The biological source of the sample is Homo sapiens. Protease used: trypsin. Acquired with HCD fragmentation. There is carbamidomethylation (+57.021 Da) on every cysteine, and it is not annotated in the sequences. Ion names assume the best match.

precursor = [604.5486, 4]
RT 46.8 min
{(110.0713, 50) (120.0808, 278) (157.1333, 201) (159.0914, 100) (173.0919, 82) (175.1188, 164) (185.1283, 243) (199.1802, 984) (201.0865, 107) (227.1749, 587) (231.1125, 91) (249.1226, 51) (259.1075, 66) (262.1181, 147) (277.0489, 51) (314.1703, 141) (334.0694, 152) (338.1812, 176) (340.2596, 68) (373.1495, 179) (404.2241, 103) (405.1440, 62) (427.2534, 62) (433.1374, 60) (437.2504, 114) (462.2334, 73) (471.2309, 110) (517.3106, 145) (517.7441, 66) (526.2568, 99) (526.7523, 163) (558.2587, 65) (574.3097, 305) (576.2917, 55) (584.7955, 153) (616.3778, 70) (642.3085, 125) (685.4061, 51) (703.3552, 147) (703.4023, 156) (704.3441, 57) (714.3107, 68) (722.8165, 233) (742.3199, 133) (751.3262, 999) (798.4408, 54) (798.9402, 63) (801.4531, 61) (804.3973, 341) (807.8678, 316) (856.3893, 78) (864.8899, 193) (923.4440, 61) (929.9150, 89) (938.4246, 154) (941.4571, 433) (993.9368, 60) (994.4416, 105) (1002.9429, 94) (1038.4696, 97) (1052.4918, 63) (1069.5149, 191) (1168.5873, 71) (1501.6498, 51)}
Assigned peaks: 175.1188 is y1+, 338.1812 is y2+, 437.2504 is y3+, 574.3097 is y4+, 703.3552 is y5+, 804.3973 is y6+, 941.4571 is y7+, 471.2309 is y7++, 722.8165 is y11++, 1501.6498 is y12+, 751.3262 is y12++, 807.8678 is y13++, 864.8899 is y14++, 938.4246 is y15++, 1002.9429 is y16++, 1038.4696 is y17++, 227.1749 is b2+, 340.2596 is b3+, 801.4531 is b7+, 923.4440 is y7-H2O+, 1052.4918 is y8-H2O+, 526.7523 is y8-H2O++, 714.3107 is y11-NH3++, 742.3199 is y12-H2O++, 929.9150 is y15-NH3++, 993.9368 is y16-H2O++, 994.4416 is y16-NH3++, 199.1802 is a2+, 157.1333 is int(LA-CO), 173.0919 is int(AE-CO), 185.1283 is int(LA), 201.0865 is int(AE), 262.1181 is int(FN), 314.1703 is int(LAE), 427.2534 is int(LLAE), 110.0713 is Imm-H, 120.0808 is Imm-F
Ranked matches:
* ILLAEFNLGCDVQ(deam)HTEHVYR (leaning, 70%)
* ILLAEFN(deam)LGCDVQHTEHVYR (doubtful, 30%)
Source protein: Ectonucleoside triphosphate diphosphohydrolase 7 (ENTPD7, Q9NQZ7) | Protein positions: 287-306 | Organism: Homo sapiens